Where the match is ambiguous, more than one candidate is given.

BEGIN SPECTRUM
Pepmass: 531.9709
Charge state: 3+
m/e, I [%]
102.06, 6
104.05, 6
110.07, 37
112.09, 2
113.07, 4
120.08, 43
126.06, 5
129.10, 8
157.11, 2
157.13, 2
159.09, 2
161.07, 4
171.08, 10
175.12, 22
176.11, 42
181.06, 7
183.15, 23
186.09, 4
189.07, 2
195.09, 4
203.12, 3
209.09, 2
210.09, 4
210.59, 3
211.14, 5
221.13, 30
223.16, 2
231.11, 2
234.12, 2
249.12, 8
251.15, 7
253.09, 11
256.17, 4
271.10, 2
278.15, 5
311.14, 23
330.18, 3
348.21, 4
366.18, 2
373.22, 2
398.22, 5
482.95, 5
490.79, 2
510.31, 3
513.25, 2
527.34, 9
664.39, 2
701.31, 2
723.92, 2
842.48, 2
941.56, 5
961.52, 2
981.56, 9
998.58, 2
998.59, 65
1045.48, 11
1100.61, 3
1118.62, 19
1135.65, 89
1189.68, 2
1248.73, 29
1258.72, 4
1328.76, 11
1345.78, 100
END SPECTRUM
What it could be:
1. FTPLHGTANKPVRR - 99%
PTMs: none
Elemental formula: C71H116N24O18
Precursor error: +0.6 ppm
Intensity explained: 73%
Bond coverage: 8 of 13
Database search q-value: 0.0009
From protein: Phosphoglucomutase (pgcA, P18159)
Location: 234-247
Protein's organism: Bacillus subtilis
Observed mass: 1592.891 Da
Specificity: one end was not made by the enzyme
Order not fixed by the main ion series: T7-K10, P11-R13
Peak annotations:
- H immonium, 110.07
- R-NH3 immonium, 112.09
- F immonium, 120.08
- y1-H2O, 157.11
- y1, 175.12
- int(PL-CO), 183.15
- int(HG), 195.09
- int(PL), 211.14
- a2, 221.13
- int(LH-CO), 223.16
- b2-H2O, 231.11
- b2, 249.12
- int(LH), 251.15
- int(PLH), 348.21
- y13+++, 482.95
- y9-H2O++, 490.79
- y4-NH3, 510.31
- y4, 527.34
- y12-H2O++, 664.39
- y13++, 723.92
- y8, 941.56
- y9-NH3, 981.56
- y9, 998.59
- y10-NH3, 1118.62
- y10, 1135.65
- y11, 1248.73
- y12-NH3, 1328.76
- y12, 1345.78

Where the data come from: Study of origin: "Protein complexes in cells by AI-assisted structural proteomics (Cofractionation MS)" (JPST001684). The material is from Bacillus subtilis subsp. subtilis str. 168. Conditions of this sample: strain: 168. Proteolysis was carried out with trypsin. Spectra from Q Exactive.